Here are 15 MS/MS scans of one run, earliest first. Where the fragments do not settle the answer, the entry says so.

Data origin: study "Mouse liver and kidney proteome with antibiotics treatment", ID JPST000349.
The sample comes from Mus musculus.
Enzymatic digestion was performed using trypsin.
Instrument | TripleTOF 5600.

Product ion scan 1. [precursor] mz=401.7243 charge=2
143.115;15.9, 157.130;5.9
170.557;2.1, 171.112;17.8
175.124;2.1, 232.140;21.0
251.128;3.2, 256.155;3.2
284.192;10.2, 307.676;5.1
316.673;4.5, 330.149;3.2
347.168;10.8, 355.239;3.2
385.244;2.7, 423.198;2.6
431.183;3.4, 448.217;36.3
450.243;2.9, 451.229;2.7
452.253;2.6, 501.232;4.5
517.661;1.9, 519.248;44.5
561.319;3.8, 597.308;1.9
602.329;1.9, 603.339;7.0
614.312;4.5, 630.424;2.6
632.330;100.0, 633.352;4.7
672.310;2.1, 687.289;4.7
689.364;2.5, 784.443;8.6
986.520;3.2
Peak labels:
y4	448.217
y5	519.248
y6	632.330
y6^2	316.673
b2	171.112
b3	284.192
b4	355.239
y4-NH3	431.183
y5-H2O	501.232
y5-H2O^2	251.128
y6-H2O	614.312
a2	143.115
Best candidate: GILAGESR (90%)
Molecular formula: C33H59N11O12
Precursor mass error: -0.5 ppm
Species: Mus musculus

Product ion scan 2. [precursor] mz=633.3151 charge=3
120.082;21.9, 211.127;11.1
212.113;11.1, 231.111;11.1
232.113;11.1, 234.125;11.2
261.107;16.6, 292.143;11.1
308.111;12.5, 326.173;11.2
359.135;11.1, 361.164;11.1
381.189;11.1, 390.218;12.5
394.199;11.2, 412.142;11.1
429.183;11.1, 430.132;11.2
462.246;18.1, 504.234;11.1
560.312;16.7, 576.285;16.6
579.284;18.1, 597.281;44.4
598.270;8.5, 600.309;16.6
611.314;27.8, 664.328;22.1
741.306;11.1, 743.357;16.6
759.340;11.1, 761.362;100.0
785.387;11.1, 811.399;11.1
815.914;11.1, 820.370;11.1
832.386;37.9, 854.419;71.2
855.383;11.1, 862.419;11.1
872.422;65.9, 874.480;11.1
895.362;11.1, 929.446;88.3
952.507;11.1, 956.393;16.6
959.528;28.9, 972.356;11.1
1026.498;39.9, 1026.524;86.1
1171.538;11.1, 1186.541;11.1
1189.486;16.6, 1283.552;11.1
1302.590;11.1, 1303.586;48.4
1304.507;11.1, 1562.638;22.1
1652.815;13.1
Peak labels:
y4	462.246
y7	761.362
y7^2	381.189
y8	832.386
y9	929.446
y10	1026.498
b5	600.309
b7	785.387
b8	872.422
y7-H2O	743.357
b8-H2O	854.419
b8-NH3	855.383
Imm-F	120.082
Best candidate: IPNQFQGSPPAPSDESVK (90%)
Molecular formula: C83H128N22O29
Precursor mass error: +0.9 ppm
Species: Mus musculus

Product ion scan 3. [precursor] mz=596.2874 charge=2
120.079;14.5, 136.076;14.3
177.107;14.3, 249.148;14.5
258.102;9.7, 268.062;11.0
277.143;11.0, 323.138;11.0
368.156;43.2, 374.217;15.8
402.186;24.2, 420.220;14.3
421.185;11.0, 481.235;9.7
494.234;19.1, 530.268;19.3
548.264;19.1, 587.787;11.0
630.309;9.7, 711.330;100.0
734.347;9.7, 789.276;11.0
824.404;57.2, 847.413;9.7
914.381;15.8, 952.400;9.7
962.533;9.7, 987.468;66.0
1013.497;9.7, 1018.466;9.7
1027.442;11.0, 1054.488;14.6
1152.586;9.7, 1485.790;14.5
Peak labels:
y5	548.264
y6	711.330
y7	824.404
y8	987.468
y8^2	494.234
b3	368.156
b4	481.235
y4-H2O	402.186
b9-H2O	1027.442
Imm-F	120.079
Imm-Y	136.076
Best candidate: GFYIYQEGSK (90%)
Molecular formula: C56H78N12O17
Precursor mass error: -0.5 ppm
Species: Mus musculus

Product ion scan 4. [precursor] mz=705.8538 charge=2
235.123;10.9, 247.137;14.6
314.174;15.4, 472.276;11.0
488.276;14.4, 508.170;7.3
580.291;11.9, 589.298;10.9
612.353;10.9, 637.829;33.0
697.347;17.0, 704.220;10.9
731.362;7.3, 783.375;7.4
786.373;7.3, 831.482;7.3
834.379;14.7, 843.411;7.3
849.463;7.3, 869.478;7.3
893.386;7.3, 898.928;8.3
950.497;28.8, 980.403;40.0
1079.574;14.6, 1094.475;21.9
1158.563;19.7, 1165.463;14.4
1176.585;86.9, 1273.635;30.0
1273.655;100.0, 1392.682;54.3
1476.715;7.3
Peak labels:
y4	488.276
y7	849.463
y8	950.497
y10	1176.585
y11	1273.635
b2	235.123
y10-H2O	1158.563
y10-NH3^2	580.291
parent-NH3^2	697.347
Best candidate: HPPETFVDALER (90%)
Molecular formula: C63H95N17O20
Precursor mass error: -0.6 ppm
Species: Mus musculus

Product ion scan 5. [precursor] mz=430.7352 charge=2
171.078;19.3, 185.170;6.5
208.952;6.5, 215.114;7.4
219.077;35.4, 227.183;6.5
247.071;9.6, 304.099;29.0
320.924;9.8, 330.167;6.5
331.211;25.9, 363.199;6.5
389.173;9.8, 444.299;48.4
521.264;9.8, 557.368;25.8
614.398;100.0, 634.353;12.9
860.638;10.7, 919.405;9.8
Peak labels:
y3	331.211
y4	444.299
y5	557.368
y6	614.398
b2	247.071
b3	304.099
y2-NH3	215.114
a2	219.077
Best candidate: DMGLLVGR (99%)
Molecular formula: C36H65N11O11S
Precursor mass error: -3.2 ppm
Species: Mus musculus

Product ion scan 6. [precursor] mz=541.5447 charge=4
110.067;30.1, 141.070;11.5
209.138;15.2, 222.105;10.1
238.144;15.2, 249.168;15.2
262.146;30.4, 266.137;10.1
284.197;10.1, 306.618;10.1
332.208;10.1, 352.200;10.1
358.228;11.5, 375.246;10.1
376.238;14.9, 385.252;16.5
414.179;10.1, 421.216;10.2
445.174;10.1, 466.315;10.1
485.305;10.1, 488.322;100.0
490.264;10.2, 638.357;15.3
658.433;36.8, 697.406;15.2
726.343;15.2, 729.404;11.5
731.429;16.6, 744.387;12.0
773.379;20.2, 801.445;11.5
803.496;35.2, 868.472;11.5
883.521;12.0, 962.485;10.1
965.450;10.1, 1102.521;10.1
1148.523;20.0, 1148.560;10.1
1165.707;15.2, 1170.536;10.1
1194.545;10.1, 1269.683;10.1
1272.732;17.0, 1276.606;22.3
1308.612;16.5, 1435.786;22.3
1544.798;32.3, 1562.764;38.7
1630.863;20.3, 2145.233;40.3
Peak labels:
y2	262.146
y4	488.322
y6	658.433
b8	962.485
b9	1148.560
b10	1276.606
b14	1562.764
b2-H2O^2	110.067
b3-H2O	332.208
b14-NH3^2	773.379
a2	209.138
int(VIA)	284.197
int(FHE)	414.179
Best candidate: HVIAQFHEWQAGTGLILSR (90%)
Molecular formula: C99H151N29O26
Precursor mass error: +5.2 ppm
Species: Mus musculus

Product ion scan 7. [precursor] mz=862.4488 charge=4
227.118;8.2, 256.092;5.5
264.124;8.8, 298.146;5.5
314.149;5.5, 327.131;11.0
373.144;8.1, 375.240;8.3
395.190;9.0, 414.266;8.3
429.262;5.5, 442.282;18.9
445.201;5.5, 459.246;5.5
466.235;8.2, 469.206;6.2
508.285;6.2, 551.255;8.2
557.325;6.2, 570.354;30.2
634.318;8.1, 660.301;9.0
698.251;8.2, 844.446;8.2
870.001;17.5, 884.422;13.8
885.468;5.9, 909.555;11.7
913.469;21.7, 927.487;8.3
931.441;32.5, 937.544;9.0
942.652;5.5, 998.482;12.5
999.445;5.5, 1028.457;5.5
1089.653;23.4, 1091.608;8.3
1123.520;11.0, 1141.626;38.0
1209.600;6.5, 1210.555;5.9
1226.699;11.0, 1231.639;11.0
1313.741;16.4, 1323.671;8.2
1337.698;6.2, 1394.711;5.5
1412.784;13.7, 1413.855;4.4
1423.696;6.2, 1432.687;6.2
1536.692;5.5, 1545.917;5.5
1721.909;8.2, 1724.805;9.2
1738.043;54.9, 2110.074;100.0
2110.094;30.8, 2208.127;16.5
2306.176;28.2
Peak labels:
y4	442.282
y10	1089.653
y11	1226.699
y12	1313.741
y13	1412.784
y19	2110.074
y21	2306.176
b6	634.318
b9	931.441
b13	1337.698
y16-NH3	1721.909
y18-NH3^2	998.482
int(PND)	327.131
int(PEAP)	395.190
Best candidate: VTGTQFPEAPLPVPC[Carbamidomethyl]NPNDVSHGYVTVKPGIR (90%)
Molecular formula: C154H240N42O46S
Precursor mass error: +6.0 ppm
Species: Mus musculus

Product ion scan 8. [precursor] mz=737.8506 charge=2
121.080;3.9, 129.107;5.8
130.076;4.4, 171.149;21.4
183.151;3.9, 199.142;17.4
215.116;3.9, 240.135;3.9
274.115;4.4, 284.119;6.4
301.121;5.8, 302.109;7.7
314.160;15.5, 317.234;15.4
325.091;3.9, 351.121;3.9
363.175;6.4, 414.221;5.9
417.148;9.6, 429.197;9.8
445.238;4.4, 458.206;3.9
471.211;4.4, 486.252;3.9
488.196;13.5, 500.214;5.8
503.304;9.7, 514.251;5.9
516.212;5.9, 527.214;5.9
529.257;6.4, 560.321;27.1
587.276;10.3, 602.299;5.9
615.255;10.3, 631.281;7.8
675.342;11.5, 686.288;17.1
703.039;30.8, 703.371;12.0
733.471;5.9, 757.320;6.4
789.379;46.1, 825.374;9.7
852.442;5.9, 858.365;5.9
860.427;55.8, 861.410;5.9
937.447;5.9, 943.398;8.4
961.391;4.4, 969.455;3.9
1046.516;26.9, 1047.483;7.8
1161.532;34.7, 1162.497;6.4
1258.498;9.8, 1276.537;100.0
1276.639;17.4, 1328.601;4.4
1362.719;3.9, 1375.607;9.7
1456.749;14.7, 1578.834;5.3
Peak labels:
y4	503.304
y5	560.321
y6	675.342
y7	789.379
y8	860.427
y9	1046.516
y10	1161.532
y11	1276.537
y12	1375.607
b2	199.142
b4	429.197
b12	1328.601
a2	171.149
Best candidate: VVDDWANDGWGLK (99%)
Molecular formula: C67H95N17O21
Precursor mass error: -1.5 ppm
Species: Mus musculus

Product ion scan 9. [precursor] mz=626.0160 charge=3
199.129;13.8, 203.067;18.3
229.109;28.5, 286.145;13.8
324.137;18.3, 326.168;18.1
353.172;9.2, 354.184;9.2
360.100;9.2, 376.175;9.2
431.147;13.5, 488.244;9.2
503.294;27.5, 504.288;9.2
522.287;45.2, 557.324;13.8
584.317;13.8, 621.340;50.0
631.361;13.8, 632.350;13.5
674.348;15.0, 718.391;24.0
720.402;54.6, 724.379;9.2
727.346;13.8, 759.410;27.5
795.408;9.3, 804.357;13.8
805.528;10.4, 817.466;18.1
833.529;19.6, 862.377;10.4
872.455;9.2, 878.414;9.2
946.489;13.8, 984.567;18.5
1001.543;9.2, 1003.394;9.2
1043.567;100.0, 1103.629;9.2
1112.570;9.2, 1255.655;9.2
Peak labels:
y5	631.361
y6	718.391
y7	817.466
y8	946.489
y9	1043.567
y9^2	522.287
b3	324.137
b6	621.340
b7	720.402
int(PEVSWQ)	727.346
Best candidate: GHEVVVVIPEVSWQLGK (90%)
Molecular formula: C87H138N22O24
Precursor mass error: +0.4 ppm
Species: Mus musculus

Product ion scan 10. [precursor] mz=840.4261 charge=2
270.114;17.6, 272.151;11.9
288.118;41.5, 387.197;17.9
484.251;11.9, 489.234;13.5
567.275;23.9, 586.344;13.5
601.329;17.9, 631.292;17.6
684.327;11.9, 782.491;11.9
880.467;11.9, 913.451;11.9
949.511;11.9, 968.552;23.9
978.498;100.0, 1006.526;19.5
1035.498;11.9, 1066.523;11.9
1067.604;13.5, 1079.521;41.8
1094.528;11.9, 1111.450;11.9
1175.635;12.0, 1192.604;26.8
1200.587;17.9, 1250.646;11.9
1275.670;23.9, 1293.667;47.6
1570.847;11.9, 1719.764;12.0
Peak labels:
y8	978.498
y9	1079.521
y10	1192.604
y11	1293.667
b3	288.118
b6	601.329
y11-H2O	1275.670
Best candidate: DTAVTLTPFEDTLTR (90%)
Molecular formula: C73H118N18O27
Precursor mass error: -2.2 ppm
Species: Mus musculus

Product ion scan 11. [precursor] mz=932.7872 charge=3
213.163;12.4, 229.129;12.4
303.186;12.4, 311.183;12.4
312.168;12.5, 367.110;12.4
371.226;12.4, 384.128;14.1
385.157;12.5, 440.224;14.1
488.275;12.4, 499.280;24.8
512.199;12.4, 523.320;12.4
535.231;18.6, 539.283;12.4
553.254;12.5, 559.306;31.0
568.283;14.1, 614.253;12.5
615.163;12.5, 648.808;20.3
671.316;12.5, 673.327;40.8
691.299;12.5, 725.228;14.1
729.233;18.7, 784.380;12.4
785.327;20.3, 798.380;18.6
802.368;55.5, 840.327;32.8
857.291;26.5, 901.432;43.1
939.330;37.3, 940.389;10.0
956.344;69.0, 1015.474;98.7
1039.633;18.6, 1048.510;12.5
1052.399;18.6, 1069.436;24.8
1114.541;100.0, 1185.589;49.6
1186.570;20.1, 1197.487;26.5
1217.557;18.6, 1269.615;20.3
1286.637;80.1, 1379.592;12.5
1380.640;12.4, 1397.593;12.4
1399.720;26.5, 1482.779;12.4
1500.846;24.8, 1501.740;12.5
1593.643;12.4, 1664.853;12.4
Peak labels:
y6	673.327
y7	802.368
y8	901.432
y9	1015.474
y10	1114.541
y11	1185.589
y12	1286.637
y13	1399.720
b7	729.233
b8	857.291
b9	956.344
b10	1069.436
b11	1197.487
b13	1397.593
y7-H2O	784.380
y12-NH3	1269.615
y14-H2O	1482.779
b9-NH3	939.330
b10-NH3	1052.399
b13-H2O	1379.592
Best candidate: NPDGDDDQVIQVTITAVNVENAGQQR (99%)
Molecular formula: C114H186N36O46
Precursor mass error: +2.7 ppm
Species: Mus musculus

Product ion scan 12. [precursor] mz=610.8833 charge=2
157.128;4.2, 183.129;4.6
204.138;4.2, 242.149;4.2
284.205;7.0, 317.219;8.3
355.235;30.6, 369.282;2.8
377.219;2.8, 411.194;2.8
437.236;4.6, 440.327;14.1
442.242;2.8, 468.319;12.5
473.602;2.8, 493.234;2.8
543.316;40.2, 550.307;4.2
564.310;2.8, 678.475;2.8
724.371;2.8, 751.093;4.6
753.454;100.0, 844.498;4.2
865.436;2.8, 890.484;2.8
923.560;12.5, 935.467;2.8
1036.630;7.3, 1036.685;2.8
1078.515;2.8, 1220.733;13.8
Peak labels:
y6	753.454
y8	923.560
y9	1036.630
b5	468.319
int(ALLG)	355.235
Best candidate: LALLGRVHSVR (80%)

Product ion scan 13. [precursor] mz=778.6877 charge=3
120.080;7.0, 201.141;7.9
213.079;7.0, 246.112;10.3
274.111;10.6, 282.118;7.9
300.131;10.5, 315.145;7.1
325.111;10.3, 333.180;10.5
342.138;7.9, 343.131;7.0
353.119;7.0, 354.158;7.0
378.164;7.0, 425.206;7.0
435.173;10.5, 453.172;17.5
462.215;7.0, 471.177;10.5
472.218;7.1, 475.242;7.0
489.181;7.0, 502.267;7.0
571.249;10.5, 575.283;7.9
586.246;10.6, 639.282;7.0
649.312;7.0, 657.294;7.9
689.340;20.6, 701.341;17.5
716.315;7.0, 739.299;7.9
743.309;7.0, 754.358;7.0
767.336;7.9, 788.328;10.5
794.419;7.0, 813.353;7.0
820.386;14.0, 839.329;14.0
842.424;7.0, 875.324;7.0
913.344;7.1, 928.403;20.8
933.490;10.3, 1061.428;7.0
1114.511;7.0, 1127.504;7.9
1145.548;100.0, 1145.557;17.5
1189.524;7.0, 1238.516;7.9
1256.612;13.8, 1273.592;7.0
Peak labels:
y3	333.180
y4	462.215
y6	689.340
y7	820.386
y10	1145.548
y11	1273.592
b6	586.246
b7	657.294
b8	788.328
b10	1061.428
b4-H2O	343.131
b5-H2O	471.177
b7-H2O	639.282
a3	246.112
Best candidate: DGTSQPAMC[Carbamidomethyl]LQPDIMNLEDAK (90%)
Molecular formula: C95H156N26O36S3
Precursor mass error: +3.2 ppm
Species: Mus musculus

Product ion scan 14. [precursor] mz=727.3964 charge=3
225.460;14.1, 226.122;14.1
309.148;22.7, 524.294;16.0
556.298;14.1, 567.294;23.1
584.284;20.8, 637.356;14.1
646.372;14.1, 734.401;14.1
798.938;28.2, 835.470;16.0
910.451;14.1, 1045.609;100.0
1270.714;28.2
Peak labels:
y7	835.470
y9	1045.609
y11	1270.714
y14^2	798.938
b9	910.451
Best candidate: VQEAGVPQTPQPLTDAFLLR (60%)

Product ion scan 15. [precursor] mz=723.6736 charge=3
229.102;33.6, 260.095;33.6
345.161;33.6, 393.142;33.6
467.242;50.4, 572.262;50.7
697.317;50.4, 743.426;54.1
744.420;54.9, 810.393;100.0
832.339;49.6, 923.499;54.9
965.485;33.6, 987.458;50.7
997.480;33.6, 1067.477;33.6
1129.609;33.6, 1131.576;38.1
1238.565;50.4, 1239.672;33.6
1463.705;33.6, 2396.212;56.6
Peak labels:
y6	697.317
y7	810.393
y8	923.499
y11	1238.565
b5	572.262
b7	832.339
Best candidate: NSEQIMEVGEELINDYASK (90%)
Molecular formula: C91H145N23O36S
Precursor mass error: +2.1 ppm
Species: Mus musculus